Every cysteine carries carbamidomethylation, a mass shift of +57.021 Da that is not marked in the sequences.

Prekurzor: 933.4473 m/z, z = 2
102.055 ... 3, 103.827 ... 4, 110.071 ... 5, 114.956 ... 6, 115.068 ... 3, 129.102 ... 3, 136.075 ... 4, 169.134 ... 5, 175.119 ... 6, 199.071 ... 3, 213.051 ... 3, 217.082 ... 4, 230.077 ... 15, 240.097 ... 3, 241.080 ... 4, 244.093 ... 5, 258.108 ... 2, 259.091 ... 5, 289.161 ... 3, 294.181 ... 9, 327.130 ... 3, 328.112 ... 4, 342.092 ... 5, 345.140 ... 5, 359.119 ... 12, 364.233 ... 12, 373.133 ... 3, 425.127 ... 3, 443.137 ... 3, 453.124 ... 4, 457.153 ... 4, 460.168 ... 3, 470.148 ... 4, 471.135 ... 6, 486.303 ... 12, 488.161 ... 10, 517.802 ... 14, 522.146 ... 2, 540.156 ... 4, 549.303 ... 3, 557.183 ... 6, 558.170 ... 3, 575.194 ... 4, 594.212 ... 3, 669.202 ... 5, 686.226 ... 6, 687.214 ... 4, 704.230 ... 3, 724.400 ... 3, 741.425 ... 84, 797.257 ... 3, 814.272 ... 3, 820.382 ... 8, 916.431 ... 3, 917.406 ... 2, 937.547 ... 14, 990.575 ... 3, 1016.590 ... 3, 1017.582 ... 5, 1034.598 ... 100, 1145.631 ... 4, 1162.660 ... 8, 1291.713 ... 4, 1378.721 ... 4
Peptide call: DNEESEQPPVPGTPTLR
Confidence in the match: 0.99
Modifications: none | Elemental formula: C78H124N22O31 | Calculated monoisotopic mass: 1864.8803 Da | Backbone bonds with an ion: 10 of 16 | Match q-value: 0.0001 | Taxon: Homo sapiens | Residues the ladder does not order: D1-N2, P9-V10, P11-T13, P14-L16
Fragment annotation:
ion	m/z
immonium E	102.06
y1	175.12
internal ES-H2O	199.07
b2-NH3	213.05
internal ES	217.08
b2	230.08
internal EQ-H2O	240.10
internal EE-H2O	241.08
internal NE	244.09
internal EQ	258.11
internal EE	259.09
internal PPV	294.18
internal SEQ-H2O	327.13
b3-NH3	342.09
internal SEQ	345.14
b3	359.12
internal NEE	373.13
a4	460.17
b4-H2O	470.15
b4-NH3	471.14
y4	486.30
b4	488.16
y10 2+	517.80
internal PPVPGT	549.30
b5-H2O	557.18
b5-NH3	558.17
b5	575.19
b6-H2O	686.23
b6-NH3	687.21
b6	704.23
y7-NH3	724.40
y7	741.43
y9	937.55
y10-H2O	1016.59
y10	1034.60
y11-NH3	1145.63
y11	1162.66
y13	1378.72

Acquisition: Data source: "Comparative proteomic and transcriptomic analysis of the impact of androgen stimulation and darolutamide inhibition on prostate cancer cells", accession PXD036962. The sample under study is from Homo sapiens. Androgen-sensitive VCaP prostate cancer cells were stimulated with the synthetic androgen R1881 and treated with the AR antagonist darolutamide, and profiled by label-free proteomics at two time points. The study compares protein responses with transcript responses to androgen stimulation and AR inhibition. Recorded for this sample: strain: VCaP; material: prostate cancer cell line. Proteolysis: trypsin. Mass spectrometer: Q Exactive Plus. Fragmentation method: HCD.